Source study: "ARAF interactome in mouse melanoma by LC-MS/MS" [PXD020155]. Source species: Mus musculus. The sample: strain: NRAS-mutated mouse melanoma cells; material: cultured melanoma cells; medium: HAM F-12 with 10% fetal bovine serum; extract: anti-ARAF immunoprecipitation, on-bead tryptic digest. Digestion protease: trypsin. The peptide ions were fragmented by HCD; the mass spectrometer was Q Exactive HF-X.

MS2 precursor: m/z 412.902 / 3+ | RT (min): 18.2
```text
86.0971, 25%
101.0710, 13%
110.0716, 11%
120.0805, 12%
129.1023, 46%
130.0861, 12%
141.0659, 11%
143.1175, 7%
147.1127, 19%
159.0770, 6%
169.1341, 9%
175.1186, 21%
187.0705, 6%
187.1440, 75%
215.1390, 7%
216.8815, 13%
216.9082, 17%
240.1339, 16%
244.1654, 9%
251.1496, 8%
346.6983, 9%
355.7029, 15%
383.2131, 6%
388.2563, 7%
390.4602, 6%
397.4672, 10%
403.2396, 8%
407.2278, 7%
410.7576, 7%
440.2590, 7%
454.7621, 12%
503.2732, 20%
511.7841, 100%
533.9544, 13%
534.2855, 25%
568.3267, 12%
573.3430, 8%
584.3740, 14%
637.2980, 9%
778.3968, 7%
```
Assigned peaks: {"y8++": 511.7841, "a2": 187.1440, "imm L/I": 86.0971, "y1": 175.1186, "y8-NH3++": 503.2732, "imm Q": 101.0710, "y7++": 454.7621, "y9++": 568.3267, "imm H": 110.0716, "int. IH": 251.1496, "b2": 215.1390, "prec-NH3+++": 407.2278, "y3": 383.2131}
Best match: TINQQRIHAR
Confidence: 0.99
Mods: none
Formula: C51H89N21O15
Calculated mass: 1235.6847 Da
Intensity explained: 50%
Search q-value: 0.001
Source protein: Transient receptor potential cation channel subfamily M member 7 (Trpm7, Q923J1)
Location: 269-278
Organism: Mus musculus